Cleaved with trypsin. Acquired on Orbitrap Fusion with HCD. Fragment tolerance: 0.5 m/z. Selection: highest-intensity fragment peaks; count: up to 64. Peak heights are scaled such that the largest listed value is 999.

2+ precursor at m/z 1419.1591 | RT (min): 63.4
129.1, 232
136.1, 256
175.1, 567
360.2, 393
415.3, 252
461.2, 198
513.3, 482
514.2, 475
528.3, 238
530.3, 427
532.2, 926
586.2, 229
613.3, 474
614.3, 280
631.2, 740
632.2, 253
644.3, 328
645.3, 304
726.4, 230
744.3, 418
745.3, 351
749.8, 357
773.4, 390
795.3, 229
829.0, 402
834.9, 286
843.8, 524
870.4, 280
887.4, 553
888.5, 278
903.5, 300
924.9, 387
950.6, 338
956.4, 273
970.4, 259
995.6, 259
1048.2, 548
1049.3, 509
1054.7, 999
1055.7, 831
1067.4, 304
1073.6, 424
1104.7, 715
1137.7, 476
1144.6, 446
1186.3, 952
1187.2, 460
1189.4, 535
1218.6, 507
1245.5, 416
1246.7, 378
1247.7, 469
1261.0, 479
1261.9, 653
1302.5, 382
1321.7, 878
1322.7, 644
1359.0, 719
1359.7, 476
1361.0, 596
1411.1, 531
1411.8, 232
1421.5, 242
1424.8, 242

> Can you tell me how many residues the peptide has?
Residues: 27.

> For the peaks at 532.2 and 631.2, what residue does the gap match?
They sit 99.0 apart, and that matches valine (V) (residue mass 99.1).

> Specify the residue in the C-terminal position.
Arginine (R)

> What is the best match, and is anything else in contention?
TDEDAVLMDGLTESDTASVNENGLGKR, confident, 99%

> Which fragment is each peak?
[(175.1, "y1"), (360.2, "y3"), (461.2, "b4"), (530.3, "y5"), (532.2, "b5"), (613.3, "b6-H2O"), (631.2, "b6"), (632.2, "b6+i"), (644.3, "y6"), (726.4, "b7-H2O"), (744.3, "b7"), (773.4, "y7"), (870.4, "y8-NH3"), (887.4, "y8"), (888.5, "y8+i"), (1073.6, "y10"), (1144.6, "y11"), (1189.4, "y23^2"), (1245.5, "y12"), (1246.7, "y12+i"), (1361.0, "y13")]

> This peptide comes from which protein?
Isoform A of RNA-binding protein FXR1 (Fxr1, Q61584-2), residues 511 to 537.

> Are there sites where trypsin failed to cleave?
Uncut after K26; total 1.